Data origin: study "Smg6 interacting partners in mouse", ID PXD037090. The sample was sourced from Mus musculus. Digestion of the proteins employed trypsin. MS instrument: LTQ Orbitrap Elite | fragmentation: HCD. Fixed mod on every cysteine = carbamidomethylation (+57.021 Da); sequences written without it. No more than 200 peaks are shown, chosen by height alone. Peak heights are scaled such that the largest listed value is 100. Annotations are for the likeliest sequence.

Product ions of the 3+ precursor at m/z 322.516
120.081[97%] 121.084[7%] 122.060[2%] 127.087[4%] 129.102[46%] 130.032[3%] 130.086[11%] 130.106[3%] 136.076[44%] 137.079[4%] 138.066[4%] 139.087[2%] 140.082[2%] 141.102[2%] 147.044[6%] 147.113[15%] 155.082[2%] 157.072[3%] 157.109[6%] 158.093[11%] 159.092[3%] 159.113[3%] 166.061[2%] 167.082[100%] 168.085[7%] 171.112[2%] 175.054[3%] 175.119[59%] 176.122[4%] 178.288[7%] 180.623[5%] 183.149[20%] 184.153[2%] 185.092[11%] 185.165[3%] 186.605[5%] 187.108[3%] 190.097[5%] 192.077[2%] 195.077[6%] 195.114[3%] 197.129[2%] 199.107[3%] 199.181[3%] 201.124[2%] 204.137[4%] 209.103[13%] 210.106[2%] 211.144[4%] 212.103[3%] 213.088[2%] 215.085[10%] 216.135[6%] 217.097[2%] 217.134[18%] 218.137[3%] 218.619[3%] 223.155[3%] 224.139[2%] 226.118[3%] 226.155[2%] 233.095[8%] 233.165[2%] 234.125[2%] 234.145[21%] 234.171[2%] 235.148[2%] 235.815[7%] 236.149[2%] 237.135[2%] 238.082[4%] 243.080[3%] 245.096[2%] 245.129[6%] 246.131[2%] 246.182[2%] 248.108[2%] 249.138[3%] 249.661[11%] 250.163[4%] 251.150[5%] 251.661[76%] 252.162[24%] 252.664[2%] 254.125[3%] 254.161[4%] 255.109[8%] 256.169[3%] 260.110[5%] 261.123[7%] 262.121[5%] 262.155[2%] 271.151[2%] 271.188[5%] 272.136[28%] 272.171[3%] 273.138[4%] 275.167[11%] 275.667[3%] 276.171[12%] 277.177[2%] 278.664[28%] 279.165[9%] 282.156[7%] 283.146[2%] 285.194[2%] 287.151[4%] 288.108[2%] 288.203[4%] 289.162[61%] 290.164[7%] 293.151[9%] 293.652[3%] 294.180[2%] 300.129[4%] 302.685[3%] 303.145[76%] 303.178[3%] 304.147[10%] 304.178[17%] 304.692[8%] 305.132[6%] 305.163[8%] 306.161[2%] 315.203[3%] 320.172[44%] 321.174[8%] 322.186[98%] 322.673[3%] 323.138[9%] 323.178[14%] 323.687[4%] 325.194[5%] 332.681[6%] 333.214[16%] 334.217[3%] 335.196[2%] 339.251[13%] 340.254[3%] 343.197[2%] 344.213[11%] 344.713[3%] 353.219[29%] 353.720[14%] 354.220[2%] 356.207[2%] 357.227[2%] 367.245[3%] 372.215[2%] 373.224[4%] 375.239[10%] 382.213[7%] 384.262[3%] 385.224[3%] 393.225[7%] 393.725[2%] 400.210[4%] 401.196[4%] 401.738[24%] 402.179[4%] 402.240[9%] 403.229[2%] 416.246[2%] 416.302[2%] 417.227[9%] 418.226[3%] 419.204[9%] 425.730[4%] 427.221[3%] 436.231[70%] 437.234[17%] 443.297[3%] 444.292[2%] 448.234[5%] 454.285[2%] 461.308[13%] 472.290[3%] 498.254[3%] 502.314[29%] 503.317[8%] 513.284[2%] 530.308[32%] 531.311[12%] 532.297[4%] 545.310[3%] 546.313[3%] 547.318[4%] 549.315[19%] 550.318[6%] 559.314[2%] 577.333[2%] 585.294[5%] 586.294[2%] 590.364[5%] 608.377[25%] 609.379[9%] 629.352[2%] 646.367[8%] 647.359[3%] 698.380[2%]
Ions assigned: 120.08 Imm-F | 303.15 b2-NH3 | 436.23 y3 | 289.16 y2 | 175.12 y1 | 320.17 b2 | 136.08 Imm-Y | 530.31 b4 | 502.31 a4 | 272.14 y2-NH3 | 401.74 y6 2+ | 183.15 int. PL-CO | 549.32 y4 | 437.23 y3 M+1 | 531.31 b4 M+1 | 158.09 y1-NH3 | 304.15 b2-NH3 M+1 | 402.24 y6 2+ M+1 | 419.20 y3-NH3 | 417.23 b3 | 646.37 y5 | 321.17 b2 M+1 | 503.32 a4 M+1 | 290.16 y2 M+1 | 121.08 Imm-F M+1 | 393.23 y6-NH3 2+ | 550.32 y4 M+1 | 157.11 y1-H2O | 262.12 int. FN | 176.12 y1 M+1 | 254.16 int. RP | 211.14 int. PL | 137.08 Imm-Y M+1 | 273.14 y2-NH3 M+1 | 218.62 y3 2+ | 418.23 b3 M+1 | 367.25 int. RPL | 393.73 y6-NH3 2+ M+1 | 513.28 b4-NH3 | 234.13 int. FN-CO | 271.15 y2-H2O | 184.15 int. PL-CO M+1
ID: YRPLFNR, 0.99
Mods: none
Molecular formula: C45H68N14O10
Calculated monoisotopic mass: 964.5243 Da
Explained intensity: 41%
Bonds covered: 6 of 6
Protein's organism: Mus musculus
Measured neutral mass: 964.526 Da
Order taken from the database: none